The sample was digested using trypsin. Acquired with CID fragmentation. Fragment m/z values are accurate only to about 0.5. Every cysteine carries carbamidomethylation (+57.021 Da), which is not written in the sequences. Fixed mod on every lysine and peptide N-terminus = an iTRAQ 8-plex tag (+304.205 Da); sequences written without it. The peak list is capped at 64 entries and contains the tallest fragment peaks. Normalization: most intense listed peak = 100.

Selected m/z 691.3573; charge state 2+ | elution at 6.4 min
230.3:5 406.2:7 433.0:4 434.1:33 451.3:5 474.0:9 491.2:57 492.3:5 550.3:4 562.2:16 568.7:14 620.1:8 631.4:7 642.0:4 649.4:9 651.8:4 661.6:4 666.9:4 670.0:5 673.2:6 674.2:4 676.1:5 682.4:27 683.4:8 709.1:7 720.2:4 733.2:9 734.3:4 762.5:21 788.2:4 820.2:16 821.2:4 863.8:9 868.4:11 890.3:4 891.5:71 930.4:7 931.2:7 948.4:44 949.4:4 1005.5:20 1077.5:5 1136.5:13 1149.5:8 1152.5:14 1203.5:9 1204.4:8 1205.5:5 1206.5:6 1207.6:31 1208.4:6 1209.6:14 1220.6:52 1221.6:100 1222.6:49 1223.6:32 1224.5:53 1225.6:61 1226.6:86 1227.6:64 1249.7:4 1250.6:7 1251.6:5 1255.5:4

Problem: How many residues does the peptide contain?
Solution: It contains 9 residues.

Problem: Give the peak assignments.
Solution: 491.2: y4; 620.1: y5 +E; 733.2: y6 +I; 820.2: y7 +S; 948.4: y8 +Q; 434.1: b1 +E; 562.2: b2 +Q; 649.4: b3 +S; 762.5: b4 +I; 891.5: b5 +E; 1005.5: b6 +N; 1136.5: b7 +M; 1207.6: b8 +A; 474.0: y4-NH3; 930.4: y8-H2O; 631.4: b3-H2O; 406.2: a1; 682.4: precursor-H2O++; 492.3: y4 13C; 734.3: y6 13C; 821.2: y7 13C; 949.4: y8 13C; 1208.4: b8 13C

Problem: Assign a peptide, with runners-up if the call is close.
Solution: EQSIENMAR (firm)

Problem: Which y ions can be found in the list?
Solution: y4, y5, y6, y7 and y8.

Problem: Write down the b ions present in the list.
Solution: b1, b2, b3, b4, b5, b6, b7 and b8.